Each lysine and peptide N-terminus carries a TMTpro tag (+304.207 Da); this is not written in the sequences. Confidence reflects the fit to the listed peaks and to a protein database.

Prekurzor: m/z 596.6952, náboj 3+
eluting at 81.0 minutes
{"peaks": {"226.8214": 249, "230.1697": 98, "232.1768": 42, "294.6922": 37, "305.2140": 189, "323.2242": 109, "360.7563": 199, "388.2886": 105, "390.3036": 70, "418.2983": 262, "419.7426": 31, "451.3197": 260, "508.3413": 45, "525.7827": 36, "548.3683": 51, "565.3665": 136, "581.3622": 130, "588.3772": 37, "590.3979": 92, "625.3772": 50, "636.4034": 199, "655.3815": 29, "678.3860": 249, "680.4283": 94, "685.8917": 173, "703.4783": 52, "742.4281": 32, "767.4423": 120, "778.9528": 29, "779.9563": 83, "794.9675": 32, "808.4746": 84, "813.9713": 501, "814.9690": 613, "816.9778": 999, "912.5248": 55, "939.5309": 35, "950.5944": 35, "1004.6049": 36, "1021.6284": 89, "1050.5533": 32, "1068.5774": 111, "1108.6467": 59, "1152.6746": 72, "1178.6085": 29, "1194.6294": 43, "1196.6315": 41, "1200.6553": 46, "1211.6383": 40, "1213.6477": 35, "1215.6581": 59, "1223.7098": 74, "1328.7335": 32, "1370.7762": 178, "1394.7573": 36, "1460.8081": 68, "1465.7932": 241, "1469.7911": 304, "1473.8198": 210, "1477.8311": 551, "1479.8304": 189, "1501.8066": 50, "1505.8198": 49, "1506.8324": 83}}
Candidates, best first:
  LFAMATELRK: 99%
Modified residues: only the fixed ones
Theoretical neutral mass: 1787.0625 Da
Error: +0.7 ppm
Intensity explained: 29%
Backbone bonds with an ion: 8 of 9
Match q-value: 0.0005
Residues the ladder does not order: L8-R9
Matched peaks:
intact tag: 305.21
y3++: 360.76
a1: 390.30
b1: 418.30
y1: 451.32
b2: 565.37
y2-NH3: 590.40
b3: 636.40
y9++: 685.89
y3-NH3: 703.48
b4: 767.44
b6: 939.53
y5: 950.59
y6-NH3: 1004.60
y6: 1021.63
b7-H2O: 1050.55
b7: 1068.58
y7: 1152.67
y8: 1223.71
y9: 1370.78

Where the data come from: Digestion enzyme: trypsin. These spectra were measured on Orbitrap Fusion Lumos.